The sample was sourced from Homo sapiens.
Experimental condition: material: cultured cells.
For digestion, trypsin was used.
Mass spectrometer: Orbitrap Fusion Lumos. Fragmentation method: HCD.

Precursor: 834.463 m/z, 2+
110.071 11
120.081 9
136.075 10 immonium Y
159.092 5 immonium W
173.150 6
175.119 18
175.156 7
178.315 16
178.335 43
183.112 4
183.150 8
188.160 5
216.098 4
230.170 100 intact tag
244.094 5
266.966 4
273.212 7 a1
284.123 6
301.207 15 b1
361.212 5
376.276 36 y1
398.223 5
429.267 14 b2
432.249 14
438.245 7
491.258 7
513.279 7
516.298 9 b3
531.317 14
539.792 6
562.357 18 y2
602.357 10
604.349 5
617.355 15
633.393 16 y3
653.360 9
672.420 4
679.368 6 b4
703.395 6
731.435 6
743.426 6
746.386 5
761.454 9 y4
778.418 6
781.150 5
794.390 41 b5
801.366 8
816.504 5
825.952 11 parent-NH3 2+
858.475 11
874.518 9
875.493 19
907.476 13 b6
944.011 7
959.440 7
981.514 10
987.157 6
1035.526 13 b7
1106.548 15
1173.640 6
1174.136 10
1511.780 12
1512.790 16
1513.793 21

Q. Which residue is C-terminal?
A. K = lysine.

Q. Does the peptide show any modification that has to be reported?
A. Yes. Present: a TMT 6/10/11-plex tag on the N-terminus and a TMT 6/10/11-plex tag on K10.

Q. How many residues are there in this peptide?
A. 10 amino acid residues.

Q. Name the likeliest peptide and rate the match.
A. (+229.16)-AQSYDIQAWK(+229.16) (prob. 0.99)

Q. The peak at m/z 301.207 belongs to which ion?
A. m/z: 301.207 | Ion: b1 | Description: the first residue (A), charge 1+